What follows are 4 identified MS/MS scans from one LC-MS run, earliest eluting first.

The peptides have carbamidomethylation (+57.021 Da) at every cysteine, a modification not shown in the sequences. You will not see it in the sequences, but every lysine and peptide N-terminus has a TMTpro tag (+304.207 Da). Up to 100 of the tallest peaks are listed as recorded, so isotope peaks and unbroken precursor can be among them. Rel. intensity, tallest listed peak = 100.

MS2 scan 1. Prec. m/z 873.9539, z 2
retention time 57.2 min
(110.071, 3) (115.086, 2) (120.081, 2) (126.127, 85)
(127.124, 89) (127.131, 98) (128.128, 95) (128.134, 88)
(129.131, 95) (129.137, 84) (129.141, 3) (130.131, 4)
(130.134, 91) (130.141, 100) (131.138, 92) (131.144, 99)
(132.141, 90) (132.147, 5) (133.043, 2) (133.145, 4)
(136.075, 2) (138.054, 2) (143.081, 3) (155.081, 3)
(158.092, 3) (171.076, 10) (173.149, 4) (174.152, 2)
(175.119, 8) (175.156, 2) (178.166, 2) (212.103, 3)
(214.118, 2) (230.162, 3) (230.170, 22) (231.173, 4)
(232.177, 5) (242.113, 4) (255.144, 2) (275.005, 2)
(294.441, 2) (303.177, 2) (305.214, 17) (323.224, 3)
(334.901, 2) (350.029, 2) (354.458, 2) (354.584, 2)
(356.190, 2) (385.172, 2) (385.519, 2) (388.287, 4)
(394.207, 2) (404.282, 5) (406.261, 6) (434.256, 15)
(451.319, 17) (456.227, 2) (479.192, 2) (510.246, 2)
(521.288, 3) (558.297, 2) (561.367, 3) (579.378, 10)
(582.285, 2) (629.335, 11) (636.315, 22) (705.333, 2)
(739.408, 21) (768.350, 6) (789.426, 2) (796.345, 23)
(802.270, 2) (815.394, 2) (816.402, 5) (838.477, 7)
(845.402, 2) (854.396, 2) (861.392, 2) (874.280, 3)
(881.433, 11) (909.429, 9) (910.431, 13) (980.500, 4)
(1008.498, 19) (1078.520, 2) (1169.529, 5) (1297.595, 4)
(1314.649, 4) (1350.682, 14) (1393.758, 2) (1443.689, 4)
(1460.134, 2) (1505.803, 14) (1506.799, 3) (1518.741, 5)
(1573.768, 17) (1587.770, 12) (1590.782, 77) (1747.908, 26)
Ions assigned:
m/z 126.127: reporter ion
m/z 127.124: reporter ion
m/z 127.131: reporter ion
m/z 128.128: reporter ion
m/z 128.134: reporter ion
m/z 129.131: reporter ion
m/z 129.137: reporter ion
m/z 129.141: reporter ion
m/z 130.131: reporter ion
m/z 130.134: reporter ion
m/z 130.141: reporter ion
m/z 131.138: reporter ion
m/z 131.144: reporter ion
m/z 132.141: reporter ion
m/z 132.147: reporter ion
m/z 133.043: imm. C(cam)
m/z 133.145: reporter ion
m/z 305.214: intact tag
m/z 406.261: a1
m/z 434.256: b1
m/z 451.319: y1
m/z 521.288: b2
m/z 561.367: y2-H2O
m/z 579.378: y2
m/z 636.315: b3
m/z 739.408: y3
m/z 768.350: a4
m/z 796.345: b4
m/z 838.477: y4
m/z 881.433: a5
m/z 909.429: b5
m/z 980.500: a6
m/z 1008.498: b6
Rank 1: ESDCLVCQK, confident, 99%
Modifications: only the fixed ones
Formula: C60[13C]14H125N15[15N]4O24S2
Precursor mass error: -0.3 ppm

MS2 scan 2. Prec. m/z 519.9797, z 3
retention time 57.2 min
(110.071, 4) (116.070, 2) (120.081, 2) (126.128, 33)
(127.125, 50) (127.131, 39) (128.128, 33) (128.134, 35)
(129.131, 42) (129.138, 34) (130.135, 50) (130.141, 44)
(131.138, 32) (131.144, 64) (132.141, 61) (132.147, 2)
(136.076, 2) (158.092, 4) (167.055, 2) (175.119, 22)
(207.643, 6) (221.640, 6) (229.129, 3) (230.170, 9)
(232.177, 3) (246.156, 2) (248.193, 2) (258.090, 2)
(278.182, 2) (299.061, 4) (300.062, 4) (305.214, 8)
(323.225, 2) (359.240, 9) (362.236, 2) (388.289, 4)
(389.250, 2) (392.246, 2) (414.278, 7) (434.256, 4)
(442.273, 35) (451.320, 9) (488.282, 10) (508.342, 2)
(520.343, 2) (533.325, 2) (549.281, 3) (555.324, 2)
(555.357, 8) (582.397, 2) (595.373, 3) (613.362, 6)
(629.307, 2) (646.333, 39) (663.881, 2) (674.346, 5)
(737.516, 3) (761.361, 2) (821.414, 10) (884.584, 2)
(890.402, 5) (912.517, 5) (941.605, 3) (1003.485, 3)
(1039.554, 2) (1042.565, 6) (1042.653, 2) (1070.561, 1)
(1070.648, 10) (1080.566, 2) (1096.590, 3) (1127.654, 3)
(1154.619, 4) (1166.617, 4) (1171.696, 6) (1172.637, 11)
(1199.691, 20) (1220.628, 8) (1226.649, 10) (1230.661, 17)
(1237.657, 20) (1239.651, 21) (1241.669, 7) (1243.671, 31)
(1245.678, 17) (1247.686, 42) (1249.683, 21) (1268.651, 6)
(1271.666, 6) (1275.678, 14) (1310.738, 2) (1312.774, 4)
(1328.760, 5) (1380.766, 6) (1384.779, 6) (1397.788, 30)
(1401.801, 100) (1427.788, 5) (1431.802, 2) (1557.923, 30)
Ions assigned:
m/z 120.081: imm. F
m/z 126.128: reporter ion
m/z 127.125: reporter ion
m/z 127.131: reporter ion
m/z 128.128: reporter ion
m/z 128.134: reporter ion
m/z 129.131: reporter ion
m/z 129.138: reporter ion
m/z 130.135: reporter ion
m/z 130.141: reporter ion
m/z 131.138: reporter ion
m/z 131.144: reporter ion
m/z 132.141: reporter ion
m/z 132.147: reporter ion
m/z 158.092: y1-NH3
m/z 175.119: y1
m/z 229.129: y2-NH3
m/z 246.156: y2
m/z 305.214: intact tag
m/z 359.240: y3
m/z 488.282: y4
m/z 674.346: y6
m/z 737.516: b1
m/z 821.414: y7
m/z 884.584: b2
m/z 941.605: b3
m/z 1042.653: a4
m/z 1070.648: b4
m/z 1171.696: a5
m/z 1199.691: b5
m/z 1312.774: b6
m/z 1557.923: parent
Rank 1: KFGEEIAR, probable, 90%
Modifications: only the fixed ones
Formula: C58[13C]14H118N14[15N]4O19
Precursor mass error: +0.1 ppm

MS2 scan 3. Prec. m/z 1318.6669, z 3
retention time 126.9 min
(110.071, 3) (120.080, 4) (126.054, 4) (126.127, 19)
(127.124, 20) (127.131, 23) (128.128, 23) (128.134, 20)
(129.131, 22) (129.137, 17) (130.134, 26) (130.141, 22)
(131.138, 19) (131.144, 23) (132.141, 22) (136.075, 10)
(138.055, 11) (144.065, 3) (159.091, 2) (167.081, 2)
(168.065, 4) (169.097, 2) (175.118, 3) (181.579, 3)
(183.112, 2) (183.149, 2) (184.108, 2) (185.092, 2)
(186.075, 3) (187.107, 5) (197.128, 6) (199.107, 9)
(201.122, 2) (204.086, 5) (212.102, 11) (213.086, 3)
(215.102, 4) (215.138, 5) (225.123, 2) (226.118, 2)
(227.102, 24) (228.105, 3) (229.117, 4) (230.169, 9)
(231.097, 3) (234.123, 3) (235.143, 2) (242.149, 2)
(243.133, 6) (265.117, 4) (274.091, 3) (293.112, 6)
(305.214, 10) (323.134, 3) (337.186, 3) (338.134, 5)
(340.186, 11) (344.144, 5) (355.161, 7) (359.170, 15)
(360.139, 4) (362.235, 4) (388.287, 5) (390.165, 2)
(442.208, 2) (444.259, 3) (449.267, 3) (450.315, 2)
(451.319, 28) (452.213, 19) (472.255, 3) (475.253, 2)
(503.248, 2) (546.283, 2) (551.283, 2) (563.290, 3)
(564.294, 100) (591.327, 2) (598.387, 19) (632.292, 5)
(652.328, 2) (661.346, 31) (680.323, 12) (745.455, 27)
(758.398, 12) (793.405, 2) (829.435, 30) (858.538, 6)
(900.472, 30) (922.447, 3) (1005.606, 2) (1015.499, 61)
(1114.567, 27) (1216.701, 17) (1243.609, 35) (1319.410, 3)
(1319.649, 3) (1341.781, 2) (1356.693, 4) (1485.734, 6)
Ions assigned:
m/z 120.080: imm. F
m/z 126.127: reporter ion
m/z 127.124: reporter ion
m/z 127.131: reporter ion
m/z 128.128: reporter ion
m/z 128.134: reporter ion
m/z 129.131: reporter ion
m/z 129.137: reporter ion
m/z 130.134: reporter ion
m/z 130.141: reporter ion
m/z 131.138: reporter ion
m/z 131.144: reporter ion
m/z 132.141: reporter ion
m/z 136.075: imm. Y
m/z 169.097: internal PA
m/z 183.112: internal VT-H2O
m/z 184.108: internal PN-CO
m/z 185.092: internal DP-CO
m/z 187.107: internal DV-CO
m/z 199.107: internal EP-CO
m/z 201.122: internal VT
m/z 212.102: internal PN
m/z 213.086: internal DP
m/z 215.102: internal DV
m/z 215.138: internal EI-CO
m/z 225.123: internal EI-H2O
m/z 227.102: internal EP
m/z 228.105: internal EP M+1
m/z 229.117: internal VE
m/z 231.097: internal TE
m/z 243.133: internal EI
m/z 265.117: internal EY-CO
m/z 293.112: internal EY
m/z 305.214: intact tag
m/z 337.186: internal PPAA
m/z 340.186: internal PEI
m/z 344.144: internal DVE
m/z 355.161: internal PAAD
m/z 359.170: internal PNF
m/z 360.139: internal TEE
m/z 362.235: b1
m/z 390.165: internal YEP
m/z 449.267: b2
m/z 451.319: y1
m/z 452.213: internal PPAAD
m/z 472.255: internal PNFI
m/z 503.248: internal PEIY
m/z 546.283: b3-H2O
m/z 551.283: internal PPAADV
m/z 564.294: b3
m/z 598.387: y2
m/z 632.292: internal PEIYE
m/z 661.346: b4
m/z 745.455: y3
m/z 758.398: b5
m/z 829.435: b6
m/z 858.538: y4
m/z 900.472: b7
m/z 1005.606: y5
m/z 1015.499: b8
m/z 1114.567: b9
m/z 1216.701: y7
m/z 1243.609: b10
m/z 1356.693: b11
m/z 1485.734: b12
Rank 1: GSDPPAADVEIEYVTEEPEIYEPNFIFFK, confident, 99%
Modifications: only the fixed ones
Formula: C172[13C]14H271N33[15N]4O57
Precursor mass error: -0.2 ppm

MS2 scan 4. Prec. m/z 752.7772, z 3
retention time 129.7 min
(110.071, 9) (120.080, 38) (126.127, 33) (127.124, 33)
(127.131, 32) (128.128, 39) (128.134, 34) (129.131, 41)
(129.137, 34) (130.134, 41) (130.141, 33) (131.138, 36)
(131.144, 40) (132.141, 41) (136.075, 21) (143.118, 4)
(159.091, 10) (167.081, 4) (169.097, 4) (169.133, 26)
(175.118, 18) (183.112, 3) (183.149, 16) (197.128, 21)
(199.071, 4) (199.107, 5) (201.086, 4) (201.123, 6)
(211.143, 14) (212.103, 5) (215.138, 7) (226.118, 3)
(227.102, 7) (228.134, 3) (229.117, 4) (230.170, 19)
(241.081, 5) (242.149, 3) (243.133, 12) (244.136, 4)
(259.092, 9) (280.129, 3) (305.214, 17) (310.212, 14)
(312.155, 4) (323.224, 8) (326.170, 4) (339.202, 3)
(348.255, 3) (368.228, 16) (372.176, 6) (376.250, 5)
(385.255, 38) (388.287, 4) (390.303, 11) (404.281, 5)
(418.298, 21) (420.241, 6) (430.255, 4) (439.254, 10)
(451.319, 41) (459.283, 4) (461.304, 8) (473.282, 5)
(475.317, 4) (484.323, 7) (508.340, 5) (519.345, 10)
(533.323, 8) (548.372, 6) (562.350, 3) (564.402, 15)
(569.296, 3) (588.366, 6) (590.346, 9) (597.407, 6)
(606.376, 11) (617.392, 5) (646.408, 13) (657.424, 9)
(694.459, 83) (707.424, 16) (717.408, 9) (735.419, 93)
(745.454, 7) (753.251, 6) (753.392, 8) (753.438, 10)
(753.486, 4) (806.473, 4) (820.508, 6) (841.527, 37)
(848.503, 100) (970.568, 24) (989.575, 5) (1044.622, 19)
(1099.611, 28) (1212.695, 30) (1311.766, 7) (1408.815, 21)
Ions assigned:
m/z 120.080: imm. F
m/z 126.127: reporter ion
m/z 127.124: reporter ion
m/z 127.131: reporter ion
m/z 128.128: reporter ion
m/z 128.134: reporter ion
m/z 129.131: reporter ion
m/z 129.137: reporter ion
m/z 130.134: reporter ion
m/z 130.141: reporter ion
m/z 131.138: reporter ion
m/z 131.144: reporter ion
m/z 132.141: reporter ion
m/z 169.133: internal PV-CO
m/z 175.118: y1
m/z 183.149: internal IP-CO
m/z 197.128: internal PV
m/z 211.143: internal IP
m/z 215.138: internal EI-CO
m/z 241.081: internal EE-H2O
m/z 243.133: internal EI
m/z 244.136: internal EI M+1
m/z 259.092: internal EE
m/z 305.214: intact tag
m/z 310.212: internal IPV
m/z 368.228: y3-NH3
m/z 372.176: internal LEE
m/z 385.255: y3
m/z 390.303: a1
m/z 418.298: b1
m/z 439.254: internal EIPV
m/z 484.323: y4
m/z 519.345: b2
m/z 588.366: b3-H2O
m/z 597.407: y5
m/z 606.376: b3
m/z 694.459: y6
m/z 707.424: a4
m/z 717.408: b4-H2O
m/z 735.419: b4
m/z 820.508: a5
m/z 841.527: y7
m/z 848.503: b5
m/z 970.568: y8
m/z 1044.622: b7
m/z 1099.611: y9
m/z 1212.695: y10
m/z 1311.766: y11
m/z 1408.815: y12
Rank 1: LTSEIPVLEEFPLVPIR, confident, 99%
Modifications: only the fixed ones
Formula: C100[13C]7H175N21[15N]2O29
Precursor mass error: -0.2 ppm

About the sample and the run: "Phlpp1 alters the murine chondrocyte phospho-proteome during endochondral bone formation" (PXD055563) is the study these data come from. Species: Mus musculus. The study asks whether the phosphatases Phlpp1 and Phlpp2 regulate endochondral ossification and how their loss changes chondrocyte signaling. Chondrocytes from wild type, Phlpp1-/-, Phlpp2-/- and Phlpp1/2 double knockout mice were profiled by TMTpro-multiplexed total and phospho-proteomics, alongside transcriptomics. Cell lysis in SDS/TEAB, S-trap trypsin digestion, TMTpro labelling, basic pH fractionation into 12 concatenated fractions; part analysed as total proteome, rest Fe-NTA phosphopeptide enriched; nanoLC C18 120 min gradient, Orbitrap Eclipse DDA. The protease here was trypsin.